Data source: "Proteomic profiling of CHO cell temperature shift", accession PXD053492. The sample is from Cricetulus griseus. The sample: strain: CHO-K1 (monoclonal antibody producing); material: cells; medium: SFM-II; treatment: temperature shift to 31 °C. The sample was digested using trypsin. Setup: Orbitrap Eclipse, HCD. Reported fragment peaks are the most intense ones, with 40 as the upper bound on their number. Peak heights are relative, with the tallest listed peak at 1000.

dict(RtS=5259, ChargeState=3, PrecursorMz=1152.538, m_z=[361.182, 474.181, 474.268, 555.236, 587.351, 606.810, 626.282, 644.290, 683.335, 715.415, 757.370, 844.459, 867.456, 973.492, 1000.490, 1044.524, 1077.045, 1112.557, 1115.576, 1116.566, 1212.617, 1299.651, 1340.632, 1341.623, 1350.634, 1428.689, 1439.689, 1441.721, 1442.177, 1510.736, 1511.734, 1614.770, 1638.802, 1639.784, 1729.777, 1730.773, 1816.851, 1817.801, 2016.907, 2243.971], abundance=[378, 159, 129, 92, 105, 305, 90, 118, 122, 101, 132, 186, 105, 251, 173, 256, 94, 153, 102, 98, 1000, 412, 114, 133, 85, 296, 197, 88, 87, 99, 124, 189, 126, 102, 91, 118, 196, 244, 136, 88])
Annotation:
mz,ion
361.182,y3 +GER
474.268,y4 +L
587.351,y5 +L
715.415,y6 +Q
844.459,y7 +E
973.492,y8 +E
1044.524,y9 +A
1115.576,y10 +A
1212.617,y11 +P
606.810,y11^2
1299.651,y12 +S
1428.689,y13 +E
1614.770,y15 +GE
1729.777,y16 +D
1816.851,y17 +S
2016.907,y19 +AQ[Deamidated]
1442.177,y27^2
474.181,b5
644.290,b7 +VA
757.370,b8 +L
1000.490,b10 +KD
1340.632,b13 +PDQ
1439.689,b14 +V
1510.736,b15 +A
1639.784,b16 +Q[Deamidated]
2243.971,b22
1341.623,y25-NH3^2
555.236,b6-H2O
626.282,b7-H2O
867.456,b9-H2O
1511.734,b15 isotope
1730.773,y16 isotope
Candidate peptides:
  VDGSDVALKDPDQVAQ[Deamidated]SDGEESPAAEEQLLGER - 65%
  VDGSDVALKDPDQVAQSDGEESPAAEEQLLGER via the M+1 peak - 15%
A deamidated peptide is hard to tell from a heavier isotope of the unmodified one.
Measured neutral mass: 3454.592 Da